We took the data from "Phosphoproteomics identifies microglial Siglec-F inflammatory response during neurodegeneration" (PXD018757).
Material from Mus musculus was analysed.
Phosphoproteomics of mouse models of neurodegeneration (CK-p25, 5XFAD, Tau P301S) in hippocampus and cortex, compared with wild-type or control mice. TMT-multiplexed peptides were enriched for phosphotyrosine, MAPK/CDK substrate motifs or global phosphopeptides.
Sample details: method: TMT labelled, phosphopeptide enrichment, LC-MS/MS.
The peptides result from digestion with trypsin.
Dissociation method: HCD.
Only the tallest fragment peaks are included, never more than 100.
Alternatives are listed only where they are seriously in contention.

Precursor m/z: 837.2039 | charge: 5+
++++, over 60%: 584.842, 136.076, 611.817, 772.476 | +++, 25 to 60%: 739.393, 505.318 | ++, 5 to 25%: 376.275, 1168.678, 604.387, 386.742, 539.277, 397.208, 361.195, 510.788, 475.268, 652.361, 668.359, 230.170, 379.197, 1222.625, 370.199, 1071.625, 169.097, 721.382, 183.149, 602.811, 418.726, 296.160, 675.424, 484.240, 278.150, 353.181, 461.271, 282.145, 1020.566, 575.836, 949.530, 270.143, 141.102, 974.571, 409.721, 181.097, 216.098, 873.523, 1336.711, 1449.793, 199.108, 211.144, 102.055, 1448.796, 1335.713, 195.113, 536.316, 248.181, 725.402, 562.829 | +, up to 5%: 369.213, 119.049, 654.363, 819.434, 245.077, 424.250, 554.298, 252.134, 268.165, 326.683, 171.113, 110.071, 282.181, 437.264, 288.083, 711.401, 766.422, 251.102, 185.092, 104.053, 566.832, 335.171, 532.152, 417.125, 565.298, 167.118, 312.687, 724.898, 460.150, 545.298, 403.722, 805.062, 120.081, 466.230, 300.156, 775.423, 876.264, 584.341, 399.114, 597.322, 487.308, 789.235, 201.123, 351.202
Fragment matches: 376.275 -> y1 +K[+229.1629] | 505.318 -> y2 +E | 604.387 -> y3 +V | 675.424 -> y4 +A | 772.476 -> y5 +P | 386.742 -> y5++ | 873.523 -> y6 +T | 437.264 -> y6++ | 974.571 -> y7 +T | 1071.625 -> y8 +P | 536.316 -> y8++ | 1168.678 -> y9 +P | 584.842 -> y9++ | 424.250 -> b2 +[+229.1629]-GH | 539.277 -> b3 +D | 270.143 -> b3++ | 652.361 -> b4 +L | 326.683 -> b4++ | 739.393 -> b5 +S | 370.199 -> b5++ | 418.726 -> b6++ +P | 949.530 -> b7 +L | 475.268 -> b7++ | 1020.566 -> b8 +A | 510.788 -> b8++ | 554.298 -> b9++ +S | 1222.625 -> b10 +D | 611.817 -> b10++ | 1335.713 -> b11 +I | 668.359 -> b11++ | 1448.796 -> b12 +L | 724.898 -> b12++ | 775.423 -> b13++ +T | 487.308 -> y2-H2O | 575.836 -> y9-H2O++ | 721.382 -> b5-H2O | 361.195 -> b5-H2O++ | 409.721 -> b6-H2O++ | 545.298 -> b9-H2O++ | 602.811 -> b10-H2O++ | 766.422 -> b13-H2O++ | 711.401 -> a5 | 141.102 -> internal PA-CO | 167.118 -> internal PP-CO | 169.097 -> internal PA | 171.113 -> internal AV | 181.097 -> internal PT-H2O | 183.149 -> internal PL-CO | 185.092 -> internal SP | 195.113 -> internal PP | 199.108 -> internal PT | 201.123 -> internal LS | 211.144 -> internal PL | 216.098 -> internal TN | 245.077 -> internal DE | 268.165 -> internal PAV | 278.150 -> internal PPT-H2O | 282.145 -> internal PTT-H2O | 282.181 -> internal PLA | 288.083 -> internal GDD | 296.160 -> internal PPT | 300.156 -> internal PTT | 369.213 -> internal SPLA | 397.208 -> internal PPTT | 417.125 -> internal DEGD | 484.240 -> internal PLASD | 565.298 -> internal PPTTPA | 597.322 -> internal PLASDI | 102.055 -> immonium E | 104.053 -> immonium M | 110.071 -> immonium H | 136.076 -> immonium Y | 230.170 -> cleaved tag | 725.402 -> b12++ isotope | 1336.711 -> b11 isotope | 1449.793 -> b12 isotope
Putative peptide: [+229.1629]-GHDLSPLASDILTNTSGSMDEGDDY[+79.9663]LPPTTPAVEK[+229.1629]
P(correct): 0.30
Not ruled out: [+229.1629]-GHDLSPLASDILTNTSGS[+79.9663]MDEGDDYLPPTTPAVEK[+229.1629] (0.25); [+229.1629]-GHDLSPLASDILTNTS[+79.9663]GSMDEGDDYLPPTTPAVEK[+229.1629] (0.25); [+229.1629]-GHDLSPLASDILTNT[+79.9663]SGSMDEGDDYLPPTTPAVEK[+229.1629] (0.10)
Source protein: Microtubule-associated protein 2 (Map2, P20357) | Protein's organism: Mus musculus